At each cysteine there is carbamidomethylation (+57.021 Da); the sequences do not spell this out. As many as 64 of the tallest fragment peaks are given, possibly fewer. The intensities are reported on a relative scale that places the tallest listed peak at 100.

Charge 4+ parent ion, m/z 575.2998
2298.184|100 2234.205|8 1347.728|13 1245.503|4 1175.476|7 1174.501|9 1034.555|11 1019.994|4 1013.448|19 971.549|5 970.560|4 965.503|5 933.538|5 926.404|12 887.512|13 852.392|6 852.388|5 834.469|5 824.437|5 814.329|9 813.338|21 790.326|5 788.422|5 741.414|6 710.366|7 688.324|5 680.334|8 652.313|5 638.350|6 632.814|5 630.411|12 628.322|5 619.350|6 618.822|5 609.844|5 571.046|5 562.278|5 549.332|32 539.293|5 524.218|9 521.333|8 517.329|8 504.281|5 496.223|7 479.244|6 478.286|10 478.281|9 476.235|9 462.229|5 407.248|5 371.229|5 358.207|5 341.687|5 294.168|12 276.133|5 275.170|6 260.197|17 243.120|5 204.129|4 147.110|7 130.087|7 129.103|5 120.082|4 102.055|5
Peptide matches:
  SGNQHKAEVEAIM[Oxidation]EQLKELK - 0.99
Modifications: oxidation on M13
Calculated monoisotopic mass: 2297.1685 Da
Mass error: +0.7 ppm
Intensity explained: 47%
Stretches of unproven order: S1-H5, A11-I12, E14-Q15, K17-E18, L19-K20
Ion assignments:
260.20  y2
517.33  y4
630.41  y5
887.51  y7
1034.56  y8
609.84  y10 2+
1347.73  y11
788.42  y13 2+
524.22  b5
652.31  b6
852.39  b8
476.24  b9 2+
632.81  b12 2+
1019.99  b18 2+
680.33  b18 3+
129.10  y1-H2O
130.09  y1-NH3
371.23  y3-H2O
970.56  y8-CH4SO
496.22  a5
571.05  p-NH3 4+
2298.18  p
102.06  imm E

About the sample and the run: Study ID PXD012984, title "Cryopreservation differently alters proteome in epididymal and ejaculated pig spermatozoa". The specimen is from Sus scrofa domesticus. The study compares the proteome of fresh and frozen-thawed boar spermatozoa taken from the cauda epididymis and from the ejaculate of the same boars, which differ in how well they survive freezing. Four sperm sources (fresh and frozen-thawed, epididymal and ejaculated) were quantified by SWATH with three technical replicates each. Sample details: material: spermatozoa. Proteolytic enzyme: trypsin. Instrument used: TripleTOF 5600.